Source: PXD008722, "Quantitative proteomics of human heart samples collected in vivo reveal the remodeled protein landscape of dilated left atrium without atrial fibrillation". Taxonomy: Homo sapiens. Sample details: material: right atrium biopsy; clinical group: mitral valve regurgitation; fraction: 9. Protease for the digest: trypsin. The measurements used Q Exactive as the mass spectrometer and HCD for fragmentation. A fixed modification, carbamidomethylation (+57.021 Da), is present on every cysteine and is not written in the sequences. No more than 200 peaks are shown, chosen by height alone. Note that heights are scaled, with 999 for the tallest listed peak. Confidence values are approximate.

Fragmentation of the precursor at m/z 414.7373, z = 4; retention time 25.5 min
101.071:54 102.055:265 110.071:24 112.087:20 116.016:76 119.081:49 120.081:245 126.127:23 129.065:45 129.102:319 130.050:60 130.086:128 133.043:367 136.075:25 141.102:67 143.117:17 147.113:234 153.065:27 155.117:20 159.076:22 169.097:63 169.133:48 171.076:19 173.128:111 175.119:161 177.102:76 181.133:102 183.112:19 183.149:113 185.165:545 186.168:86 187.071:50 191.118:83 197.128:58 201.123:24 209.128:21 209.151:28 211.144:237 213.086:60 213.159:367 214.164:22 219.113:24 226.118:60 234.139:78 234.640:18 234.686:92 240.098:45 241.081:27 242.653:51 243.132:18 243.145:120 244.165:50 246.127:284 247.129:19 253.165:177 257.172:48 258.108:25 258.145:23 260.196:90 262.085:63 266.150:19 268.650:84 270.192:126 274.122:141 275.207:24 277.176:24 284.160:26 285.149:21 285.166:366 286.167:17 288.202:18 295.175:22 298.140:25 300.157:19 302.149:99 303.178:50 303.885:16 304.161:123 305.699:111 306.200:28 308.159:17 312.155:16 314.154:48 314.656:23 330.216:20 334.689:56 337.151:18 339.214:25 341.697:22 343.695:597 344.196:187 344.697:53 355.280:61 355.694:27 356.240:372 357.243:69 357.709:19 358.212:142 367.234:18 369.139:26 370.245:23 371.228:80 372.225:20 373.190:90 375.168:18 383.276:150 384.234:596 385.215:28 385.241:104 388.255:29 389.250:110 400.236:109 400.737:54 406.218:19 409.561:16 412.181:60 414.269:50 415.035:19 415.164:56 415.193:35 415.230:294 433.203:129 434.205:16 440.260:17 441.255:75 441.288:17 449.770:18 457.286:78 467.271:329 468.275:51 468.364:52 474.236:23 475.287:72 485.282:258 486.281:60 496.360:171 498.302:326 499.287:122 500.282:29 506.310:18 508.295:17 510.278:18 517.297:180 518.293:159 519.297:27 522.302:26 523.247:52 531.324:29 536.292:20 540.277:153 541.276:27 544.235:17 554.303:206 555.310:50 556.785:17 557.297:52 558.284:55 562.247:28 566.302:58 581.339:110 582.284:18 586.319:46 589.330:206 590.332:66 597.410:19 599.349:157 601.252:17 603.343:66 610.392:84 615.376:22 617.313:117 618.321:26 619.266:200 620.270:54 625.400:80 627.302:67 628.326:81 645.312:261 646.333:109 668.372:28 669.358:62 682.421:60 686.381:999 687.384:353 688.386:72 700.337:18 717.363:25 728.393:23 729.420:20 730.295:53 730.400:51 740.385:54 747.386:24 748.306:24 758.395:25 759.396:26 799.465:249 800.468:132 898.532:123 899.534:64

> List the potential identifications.
RAGVTCIVLPAENKK
ID confidence: almost certain
Other contenders: -

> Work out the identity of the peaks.
- Imm-E, 102.06
- Imm-R-NH3, 112.09
- y1-H2O, 129.10
- y1-NH3, 130.09
- Imm-C(cam), 133.04
- y1, 147.11
- b5-H2O++, 234.14
- b5-H2O++ 13C, 234.64
- b5++, 243.15
- a3, 257.17
- internal GVT, 258.15
- y2, 275.21
- b3, 285.17
- b3 13C, 286.17
- internal PAE, 298.14
- b6-H2O++, 314.15
- b6-H2O++ 13C, 314.66
- y6-H2O++, 334.69
- y6++, 343.70
- y6++ 13C, 344.20
- y6++ 13C2, 344.70
- a4, 356.24
- a4 13C, 357.24
- y3-NH3, 372.23
- internal CIV, 373.19
- internal TCI, 375.17
- b4, 384.23
- b4 13C, 385.24
- y3, 389.25
- y7++, 400.24
- y7++ 13C, 400.74
- internal PAEN, 412.18
- y8-NH3++, 441.26
- y8++, 449.77
- a5, 457.29
- b5-H2O, 467.27
- b5-H2O 13C, 468.28
- internal VTCI, 474.24
- b5, 485.28
- b5 13C, 486.28
- y4-H2O, 500.28
- y9++, 506.31
- y4, 518.29
- y4 13C, 519.30
- internal PAENK, 540.28
- internal PAENK 13C, 541.28
- y5, 589.33
- y5 13C, 590.33
- a6, 617.31
- a6 13C, 618.32
- b6-H2O, 627.30
- b6, 645.31
- y6-H2O, 668.37
- y6-NH3, 669.36
- y6, 686.38
- y6 13C, 687.38
- y6 13C2, 688.39
- a7, 730.40
- b7-H2O, 740.39
- b7, 758.40
- y7, 799.47
- y7 13C, 800.47
- y8, 898.53
- y8 13C, 899.53
Probable co-eluting peptide: IRLDTEEQLK, charge 3, m/z 415.57; its peaks: y2 260.20, b2 270.19, b3 383.28, y3 388.26, b4 498.30, y4 517.30, b5 599.35, b6 728.39, y6 747.39